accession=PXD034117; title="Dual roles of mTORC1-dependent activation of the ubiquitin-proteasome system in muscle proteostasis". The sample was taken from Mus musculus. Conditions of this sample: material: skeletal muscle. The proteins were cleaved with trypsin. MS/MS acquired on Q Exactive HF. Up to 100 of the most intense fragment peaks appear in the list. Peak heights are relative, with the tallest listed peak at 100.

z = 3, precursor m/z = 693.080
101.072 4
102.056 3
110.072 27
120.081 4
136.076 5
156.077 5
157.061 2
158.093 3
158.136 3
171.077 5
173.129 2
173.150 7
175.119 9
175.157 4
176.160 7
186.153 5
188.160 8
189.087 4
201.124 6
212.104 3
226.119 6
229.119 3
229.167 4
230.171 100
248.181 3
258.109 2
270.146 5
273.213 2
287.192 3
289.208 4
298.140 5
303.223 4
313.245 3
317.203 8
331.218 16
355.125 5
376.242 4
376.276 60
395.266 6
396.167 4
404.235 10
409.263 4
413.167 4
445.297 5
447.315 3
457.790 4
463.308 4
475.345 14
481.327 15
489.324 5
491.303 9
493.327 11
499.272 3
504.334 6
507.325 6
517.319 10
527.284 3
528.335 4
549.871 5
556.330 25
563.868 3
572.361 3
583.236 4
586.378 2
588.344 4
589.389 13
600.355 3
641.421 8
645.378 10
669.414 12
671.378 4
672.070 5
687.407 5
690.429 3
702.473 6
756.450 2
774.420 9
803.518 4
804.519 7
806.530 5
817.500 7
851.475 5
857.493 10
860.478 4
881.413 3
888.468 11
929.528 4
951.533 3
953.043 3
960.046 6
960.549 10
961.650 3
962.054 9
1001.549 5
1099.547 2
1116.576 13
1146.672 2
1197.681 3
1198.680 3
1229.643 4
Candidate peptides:
* [+229.1629]-SSLQENLDLK[+229.1629]DK[+229.1629] | very strong, 99%
Mods: a TMT 6/10/11-plex tag on the N-terminus, a TMT 6/10/11-plex tag on K10 and a TMT 6/10/11-plex tag on K12
Chemical formula: C82[13C]12H160N19[15N]3O29
Monoisotopic mass: 2076.2035 Da
Explained intensity: 40%
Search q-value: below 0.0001
Species: Mus musculus
Order not fixed by the main ion series: L9-K10
Assigned peaks:
230.171  tag ion
376.276  y_1
481.327  y_4++
1116.576  b_8
888.468  b_6
645.378  b_4
404.235  b_2
517.319  b_3
491.303  y_2
774.420  b_5
317.203  b_1
1001.549  b_7
687.407  precursor-NH3+++
489.324  a_3
851.475  b_11++
101.072  imm Q
376.242  a_2
289.208  a_1
102.056  imm E
961.650  y_4
586.378  y_6-H2O++
1099.547  b_8-NH3